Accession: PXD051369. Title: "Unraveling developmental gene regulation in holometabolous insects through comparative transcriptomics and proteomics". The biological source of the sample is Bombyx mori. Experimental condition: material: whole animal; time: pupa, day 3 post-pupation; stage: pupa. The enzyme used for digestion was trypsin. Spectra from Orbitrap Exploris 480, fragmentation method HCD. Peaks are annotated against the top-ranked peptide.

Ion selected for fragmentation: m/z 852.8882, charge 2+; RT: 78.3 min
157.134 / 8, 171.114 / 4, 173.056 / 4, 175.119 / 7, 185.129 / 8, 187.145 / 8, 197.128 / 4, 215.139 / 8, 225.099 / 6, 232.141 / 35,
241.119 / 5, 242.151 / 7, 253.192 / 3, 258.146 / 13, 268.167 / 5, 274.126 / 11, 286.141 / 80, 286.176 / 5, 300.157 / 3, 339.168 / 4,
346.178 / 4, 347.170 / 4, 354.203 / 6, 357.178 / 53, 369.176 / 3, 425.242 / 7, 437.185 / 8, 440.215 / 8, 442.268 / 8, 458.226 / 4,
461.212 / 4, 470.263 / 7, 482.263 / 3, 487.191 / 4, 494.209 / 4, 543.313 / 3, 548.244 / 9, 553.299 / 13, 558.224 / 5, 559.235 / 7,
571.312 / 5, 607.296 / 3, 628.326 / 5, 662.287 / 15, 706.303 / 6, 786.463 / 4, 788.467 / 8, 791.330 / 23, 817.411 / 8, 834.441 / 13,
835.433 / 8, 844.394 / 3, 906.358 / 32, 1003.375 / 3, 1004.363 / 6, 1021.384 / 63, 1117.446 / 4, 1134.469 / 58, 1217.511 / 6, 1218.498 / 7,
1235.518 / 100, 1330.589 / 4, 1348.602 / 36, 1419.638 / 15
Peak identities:
- y1 +R, 175.12
- y2 +G, 232.14
- y3 +D, 347.17
- y4 +N, 461.21
- y5 +S, 548.24
- y6 +N, 662.29
- y7 +E, 791.33
- y8 +D, 906.36
- y9 +D, 1021.38
- y10 +L, 1134.47
- y11 +T, 1235.52
- y12 +L, 1348.60
- y13 +A, 1419.64
- b2 +DG, 173.06
- b3 +L, 286.14
- b4 +A, 357.18
- b5 +L, 470.26
- b6 +T, 571.31
- y9-H2O, 1003.38
- y9-NH3, 1004.36
- y10-NH3, 1117.45
- y11-H2O, 1217.51
- y11-NH3, 1218.50
- y12-H2O, 1330.59
- b4-H2O, 339.17
- b6-H2O, 553.30
- a3, 258.15
- a5, 442.27
- a6, 543.31
- int. LA-CO, 157.13
- int. GL, 171.11
- int. LA, 185.13
- int. LT-CO, 187.15
- int. LT-H2O, 197.13
- int. LT, 215.14
- int. GLA, 242.15
- int. ALT-H2O, 268.17
- int. ALT, 286.18
Candidate peptides:
1. DGLALTLDDENSNDGR (high, 99%)
Modified residues: none | Formula: C67H109N21O31 | Precursor error: +1.2 ppm | Protein's organism: Bombyx mori | Measured neutral mass: 1703.762 Da | Residues whose order the peaks leave open: D1-G2